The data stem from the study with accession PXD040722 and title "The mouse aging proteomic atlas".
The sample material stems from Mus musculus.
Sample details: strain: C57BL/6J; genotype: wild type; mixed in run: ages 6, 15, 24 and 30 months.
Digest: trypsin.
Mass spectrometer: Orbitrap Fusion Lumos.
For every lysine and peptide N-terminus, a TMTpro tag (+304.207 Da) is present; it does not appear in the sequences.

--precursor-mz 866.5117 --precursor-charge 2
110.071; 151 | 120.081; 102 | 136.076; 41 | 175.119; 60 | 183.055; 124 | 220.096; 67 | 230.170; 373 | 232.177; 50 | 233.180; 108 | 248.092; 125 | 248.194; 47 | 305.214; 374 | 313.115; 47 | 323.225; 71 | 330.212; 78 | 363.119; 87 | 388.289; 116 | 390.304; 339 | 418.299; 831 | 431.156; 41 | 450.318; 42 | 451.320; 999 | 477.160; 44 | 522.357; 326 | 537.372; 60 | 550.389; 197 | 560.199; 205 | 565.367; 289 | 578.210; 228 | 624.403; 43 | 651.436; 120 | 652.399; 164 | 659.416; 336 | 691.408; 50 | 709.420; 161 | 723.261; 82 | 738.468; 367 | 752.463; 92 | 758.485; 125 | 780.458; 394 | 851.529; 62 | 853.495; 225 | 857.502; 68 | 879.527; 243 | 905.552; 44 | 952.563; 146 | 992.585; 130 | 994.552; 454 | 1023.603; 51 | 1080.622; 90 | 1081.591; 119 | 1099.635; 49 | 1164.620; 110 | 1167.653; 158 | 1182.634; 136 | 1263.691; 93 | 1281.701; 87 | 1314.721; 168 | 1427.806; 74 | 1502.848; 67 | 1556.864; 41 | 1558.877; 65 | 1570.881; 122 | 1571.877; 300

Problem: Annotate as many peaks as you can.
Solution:
451.320,y(1)
550.389,y(2)
651.436,y(3)
738.468,y(4)
853.495,y(5)
952.563,y(6)
1023.603,y(7)
1080.622,y(8)
1167.653,y(9)
1314.721,y(10)
418.299,b(1)
565.367,b(2)
652.399,b(3)
709.420,b(4)
780.458,b(5)
879.527,b(6)
994.552,b(7)
1081.591,b(8)
1182.634,b(9)
1281.701,b(10)
691.408,b(4)-H2O
1164.620,b(9)-H2O
1263.691,b(10)-H2O
390.304,a(1)
537.372,a(2)
624.403,a(3)
752.463,a(5)
851.529,a(6)
857.502,precursor-H2O 2+
120.081,F immonium
305.214,whole tag

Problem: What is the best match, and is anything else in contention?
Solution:
1. LFSGAVDSTVK | very high, 99%

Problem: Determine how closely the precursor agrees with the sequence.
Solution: The mass error is +1.4 ppm, as the calculated m/z is 866.5105.

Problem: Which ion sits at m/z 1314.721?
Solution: The ion y(10) accounts for m/z 1314.721: the last 10 residues (FSGAVDSTVK), charge 1+.

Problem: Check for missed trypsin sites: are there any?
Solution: Count: 0.

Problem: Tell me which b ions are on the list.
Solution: b1, b2, b3, b4, b5, b6, b7, b8, b9 and b10.